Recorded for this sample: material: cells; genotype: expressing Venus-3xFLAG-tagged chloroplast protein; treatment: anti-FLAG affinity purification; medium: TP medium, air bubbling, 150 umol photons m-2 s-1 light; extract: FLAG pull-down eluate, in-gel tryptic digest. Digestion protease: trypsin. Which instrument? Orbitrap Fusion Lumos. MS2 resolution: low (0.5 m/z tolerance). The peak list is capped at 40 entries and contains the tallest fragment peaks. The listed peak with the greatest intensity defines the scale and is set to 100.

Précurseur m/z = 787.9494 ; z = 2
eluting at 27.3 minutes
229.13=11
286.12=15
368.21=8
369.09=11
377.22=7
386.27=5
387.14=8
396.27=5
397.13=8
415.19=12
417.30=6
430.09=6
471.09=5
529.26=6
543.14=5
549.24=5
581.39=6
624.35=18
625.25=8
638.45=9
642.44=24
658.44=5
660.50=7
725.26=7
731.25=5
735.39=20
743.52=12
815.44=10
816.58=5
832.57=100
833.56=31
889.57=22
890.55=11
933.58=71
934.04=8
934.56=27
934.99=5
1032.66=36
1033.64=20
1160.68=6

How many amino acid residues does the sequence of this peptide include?
15 amino acid residues.

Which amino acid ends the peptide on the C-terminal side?
R = arginine.

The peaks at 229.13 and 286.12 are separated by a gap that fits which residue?
Measured gap 56.99 versus residue mass 57.02: a match to glycine (G).

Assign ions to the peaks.
581.39 y5; 638.45 y6 +G; 735.39 y7 +P; 832.57 y8 +P; 933.58 y9 +T; 1032.66 y10 +V; 1160.68 y11 +K; 229.13 b2 +LD; 286.12 b3 +G; 415.19 b4 +E; 642.44 b6 +KV; 743.52 b7 +T; 815.44 y8-NH3; 397.13 b4-H2O; 624.35 b6-H2O; 387.14 a4; 625.25 b6-H2O isotope; 816.58 y8-NH3 isotope; 833.56 y8 isotope; 1033.64 y10 isotope

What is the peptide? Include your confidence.
LDGEKVTPPGPVPLR, 0.99